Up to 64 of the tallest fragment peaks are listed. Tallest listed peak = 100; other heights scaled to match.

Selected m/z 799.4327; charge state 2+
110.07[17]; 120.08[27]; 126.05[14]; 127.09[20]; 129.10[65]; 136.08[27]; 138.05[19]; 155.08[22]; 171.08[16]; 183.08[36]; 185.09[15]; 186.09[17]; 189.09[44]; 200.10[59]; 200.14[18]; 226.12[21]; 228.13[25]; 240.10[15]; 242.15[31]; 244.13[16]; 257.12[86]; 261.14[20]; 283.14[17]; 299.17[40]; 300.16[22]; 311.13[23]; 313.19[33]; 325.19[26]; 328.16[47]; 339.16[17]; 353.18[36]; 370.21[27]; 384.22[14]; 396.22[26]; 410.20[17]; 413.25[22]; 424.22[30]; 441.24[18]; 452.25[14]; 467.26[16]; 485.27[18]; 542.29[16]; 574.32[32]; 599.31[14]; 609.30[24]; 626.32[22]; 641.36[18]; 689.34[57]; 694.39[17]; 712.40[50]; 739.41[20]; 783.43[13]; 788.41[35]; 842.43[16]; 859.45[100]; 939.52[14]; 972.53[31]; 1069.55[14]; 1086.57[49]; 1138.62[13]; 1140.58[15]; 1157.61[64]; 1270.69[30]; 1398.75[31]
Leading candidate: AQGALANIAVDKANLE (confidence 0.99)
Mods: none; Chemical formula: C68H116N20O24; Monoisotopic mass: 1596.8471 Da; Mass error: +2.3 ppm; Intensity explained: 63%; From protein: HLA class II histocompatibility antigen, DR alpha chain (HLA-DRA, P01903)
Ion assignments:
183.08 b(2)-17
186.09 QG internal
200.10 b(2)
200.14 KA internal
228.13 NI internal
240.10 b(3)-17
242.15 GAL internal
244.13 DK internal
257.12 b(3)
261.14 y(2)
299.17 LAN internal
300.16 a(4)
311.13 b(4)-17
313.19 GALA internal
328.16 b(4)
370.21 QGAL internal
413.25 a(5)
424.22 b(5)-17
441.24 b(5)
574.32 y(5)
609.30 b(7)-17
626.32 b(7)
689.34 y(6)
739.41 b(8)
788.41 y(7)
842.43 y(8)-17
859.45 y(8)
972.53 y(9)
1069.55 y(10)-17
1086.57 y(10)
1140.58 y(11)-17
1157.61 y(11)
1270.69 y(12)
1398.75 y(14)

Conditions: The biological source of the sample is Homo sapiens. Experimental condition: material: tumor tissue; clinical group: clear cell renal cell carcinoma; extract: HLA class II peptides (Tü39 and L243 immunoprecipitation). Measurement was carried out with no protease digestion. Fragment spectra were generated by HCD and measured on LTQ Orbitrap.